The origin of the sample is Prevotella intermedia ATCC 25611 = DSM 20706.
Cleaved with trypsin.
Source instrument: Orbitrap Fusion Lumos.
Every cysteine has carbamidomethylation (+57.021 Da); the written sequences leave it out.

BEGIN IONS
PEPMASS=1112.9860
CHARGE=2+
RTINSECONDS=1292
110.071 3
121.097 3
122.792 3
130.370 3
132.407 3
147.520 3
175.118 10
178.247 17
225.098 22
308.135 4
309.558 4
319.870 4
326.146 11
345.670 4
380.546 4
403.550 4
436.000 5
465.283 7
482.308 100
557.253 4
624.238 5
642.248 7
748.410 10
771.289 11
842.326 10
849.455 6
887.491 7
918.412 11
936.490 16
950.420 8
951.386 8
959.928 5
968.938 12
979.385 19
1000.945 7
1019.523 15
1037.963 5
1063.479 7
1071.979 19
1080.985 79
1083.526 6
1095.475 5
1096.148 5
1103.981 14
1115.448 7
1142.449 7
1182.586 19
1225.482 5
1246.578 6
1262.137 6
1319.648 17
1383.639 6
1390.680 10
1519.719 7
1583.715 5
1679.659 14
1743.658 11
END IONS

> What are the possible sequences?
SHTSNDEAHYM[Oxidation]STHEPPIR
Conf.: 99%

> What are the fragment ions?
482.308 = y4, 1080.985 = precursor-CH4SO²⁺, 225.098 = b2, 1182.586 = y10-CH4SO, 979.385 = b9, 1319.648 = y11-CH4SO, 936.490 = y8, 1019.523 = y9-CH4SO, 1679.659 = b15-CH4SO, 1103.981 = precursor-H2O²⁺, 968.938 = y17-CH4SO²⁺, 1743.658 = b15, 326.146 = b3, 918.412 = y16-CH4SO²⁺, 771.289 = b7, 748.410 = y6, 1390.680 = y12-CH4SO, 175.118 = y1, 842.326 = b8, 951.386 = a9, 950.420 = y16²⁺, 1519.719 = y13-CH4SO, 1000.945 = y17²⁺, 642.248 = b6, 465.283 = y4-NH3, 1142.449 = b10, 849.455 = y7, 1383.639 = y11, 1083.526 = y9, 1246.578 = y10, 624.238 = b6-H2O, 1225.482 = b11-CH4SO, 1583.715 = y13, 308.135 = b3-H2O, 110.071 = Imm-H

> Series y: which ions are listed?
y1, y4, y6, y7, y8, y9, y10, y11, y13, y16 and y17.